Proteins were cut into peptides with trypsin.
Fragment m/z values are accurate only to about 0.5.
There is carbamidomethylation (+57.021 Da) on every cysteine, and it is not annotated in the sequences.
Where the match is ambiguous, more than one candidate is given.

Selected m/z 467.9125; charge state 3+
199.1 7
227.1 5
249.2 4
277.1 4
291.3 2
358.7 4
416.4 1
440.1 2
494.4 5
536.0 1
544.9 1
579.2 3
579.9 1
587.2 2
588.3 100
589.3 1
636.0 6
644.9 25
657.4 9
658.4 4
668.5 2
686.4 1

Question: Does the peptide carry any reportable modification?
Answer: Yes. Mods: a heavy SILAC label on K10 and a heavy SILAC label on K11.

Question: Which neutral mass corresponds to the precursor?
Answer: It is 1400.716 Da, since (m/z − 1.00728) × 3 gives that value.

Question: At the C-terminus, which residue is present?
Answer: Lysine (K).

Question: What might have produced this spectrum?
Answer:
- ILSQEDYFDK[Label:13C(6)15N(2)]K[Label:13C(6)15N(2)] - secure

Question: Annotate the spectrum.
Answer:
y9++ 588.3
y10++ 644.9
a2+ 199.1
y10-H2O++ 636.0
b2+ 227.1
y5++ 358.7
b6+ 686.4

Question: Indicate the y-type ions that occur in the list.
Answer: y5, y9 and y10.

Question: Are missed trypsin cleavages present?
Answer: No missed sites.

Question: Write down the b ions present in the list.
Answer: b2 and b6.

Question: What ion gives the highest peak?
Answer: Identity of m/z 588.3: y9++ - the last 9 residues (SQEDYFDKK), charge 2+.